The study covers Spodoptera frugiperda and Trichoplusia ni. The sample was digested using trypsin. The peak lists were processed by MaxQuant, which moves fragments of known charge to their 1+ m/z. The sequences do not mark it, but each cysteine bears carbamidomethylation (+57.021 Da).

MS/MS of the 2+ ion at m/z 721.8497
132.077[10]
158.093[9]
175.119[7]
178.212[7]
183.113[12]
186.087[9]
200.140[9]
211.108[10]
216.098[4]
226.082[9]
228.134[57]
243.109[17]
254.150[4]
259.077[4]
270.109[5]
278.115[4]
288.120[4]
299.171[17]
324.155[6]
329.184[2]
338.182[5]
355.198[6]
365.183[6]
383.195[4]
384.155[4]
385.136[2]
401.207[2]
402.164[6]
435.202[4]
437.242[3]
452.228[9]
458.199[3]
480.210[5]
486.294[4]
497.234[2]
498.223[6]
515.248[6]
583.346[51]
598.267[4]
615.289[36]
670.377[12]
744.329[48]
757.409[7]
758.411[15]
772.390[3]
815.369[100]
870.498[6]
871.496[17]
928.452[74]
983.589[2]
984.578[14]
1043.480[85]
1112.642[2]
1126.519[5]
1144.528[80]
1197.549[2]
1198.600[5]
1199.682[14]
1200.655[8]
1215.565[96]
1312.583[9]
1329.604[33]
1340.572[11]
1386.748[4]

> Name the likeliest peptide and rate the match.
#1 INATDLAEYNYR [0.99]

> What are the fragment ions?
{"y1": 175.119, "y2": 338.182, "y3": 452.228, "y4": 615.289, "y5": 744.329, "y6": 815.369, "y7": 928.452, "y8": 1043.480, "y9": 1144.528, "y10": 1215.565, "y11": 1329.604, "b2": 228.134, "b3": 299.171, "b5": 515.248, "y1-NH3": 158.093, "y3-NH3": 435.202, "y4-NH3": 598.267, "y9-H2O": 1126.519, "y10-H2O": 1197.549, "y11-NH3": 1312.583, "b2-NH3": 211.108, "b4-NH3": 383.195, "b5-H2O": 497.234, "b5-NH3": 498.223, "a2": 200.140, "internal NA": 186.087, "internal ATD-H2O": 270.109, "internal YN": 278.115, "internal ATD": 288.120, "internal NATD": 402.164}

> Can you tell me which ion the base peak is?
That's y6 at m/z 815.369, in other words the last 6 residues (AEYNYR), charge 1+.

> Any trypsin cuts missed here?
No, none.